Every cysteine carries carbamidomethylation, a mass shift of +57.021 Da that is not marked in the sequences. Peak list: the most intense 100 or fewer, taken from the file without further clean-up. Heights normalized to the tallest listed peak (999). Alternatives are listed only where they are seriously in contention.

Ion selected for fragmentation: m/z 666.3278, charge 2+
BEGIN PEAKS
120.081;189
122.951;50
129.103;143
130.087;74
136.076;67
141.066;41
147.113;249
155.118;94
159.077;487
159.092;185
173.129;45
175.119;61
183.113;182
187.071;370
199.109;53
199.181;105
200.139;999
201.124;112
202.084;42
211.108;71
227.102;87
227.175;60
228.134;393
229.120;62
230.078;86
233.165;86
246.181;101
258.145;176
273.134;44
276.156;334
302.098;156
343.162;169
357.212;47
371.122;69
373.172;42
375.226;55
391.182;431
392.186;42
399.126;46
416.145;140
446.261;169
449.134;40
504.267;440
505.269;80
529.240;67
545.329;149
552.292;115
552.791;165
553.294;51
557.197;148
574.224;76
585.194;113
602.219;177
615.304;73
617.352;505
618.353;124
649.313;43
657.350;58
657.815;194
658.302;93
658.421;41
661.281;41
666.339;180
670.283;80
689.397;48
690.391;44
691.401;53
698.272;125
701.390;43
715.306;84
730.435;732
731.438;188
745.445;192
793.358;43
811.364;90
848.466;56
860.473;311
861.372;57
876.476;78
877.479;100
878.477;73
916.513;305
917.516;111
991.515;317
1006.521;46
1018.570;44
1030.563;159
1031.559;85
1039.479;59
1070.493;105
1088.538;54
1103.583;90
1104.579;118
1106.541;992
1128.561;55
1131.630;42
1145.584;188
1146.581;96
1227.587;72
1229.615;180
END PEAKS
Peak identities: 147.113 y1 +K, 276.156 y2 +E, 391.182 y3 +D, 504.267 y4 +I, 617.352 y5 +I, 730.435 y6 +L, 916.513 y7 +W, 1030.563 y8 +N, 1145.584 y9 +D, 187.071 b2 +DA, 302.098 b3 +D, 416.145 b4 +N, 602.219 b5 +W, 715.306 b6 +L, 129.103 y1-H2O, 130.087 y1-NH3, 258.145 y2-H2O, 373.172 y3-H2O, 1128.561 y9-NH3, 585.194 b5-NH3, 698.272 b6-NH3, 811.364 b7-NH3, 1039.479 b9-NH3, 159.077 a2, 574.224 a5, 657.815 p-NH3++, 199.181 internal-LI-CO, 201.124 internal-ID-CO, 202.084 internal-DN-CO, 227.175 internal-LI, 229.120 internal-ID, 230.078 internal-DN, 529.240 internal-DNWL, 159.092 imm(W), 392.186 y3 iso1, 505.269 y4 iso1, 618.353 y5 iso1, 731.438 y6 iso1, 917.516 y7 iso1, 1031.559 y8 iso1, 1146.581 y9 iso1
First choice: DADNWLIIDEK
Certainty: almost certain, 99%
Not ruled out: n/a
Modifications: none
Chemical formula: C59H90N14O21
Calculated mass: 1330.6405 Da
Mass error: +0.4 ppm
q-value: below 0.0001
Neutral mass: 1330.641 Da
Stretches of unproven order: D1-A2

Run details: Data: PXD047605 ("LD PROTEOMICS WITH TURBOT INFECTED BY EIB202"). Organism of origin: Scophthalmus maximus. Experimental condition: material: liver lipid droplets; time: 48 hours post-injection; treatment: PBS injection (control). The peptides result from digestion with trypsin. MS2 spectra: HCD, acquired on Q Exactive HF.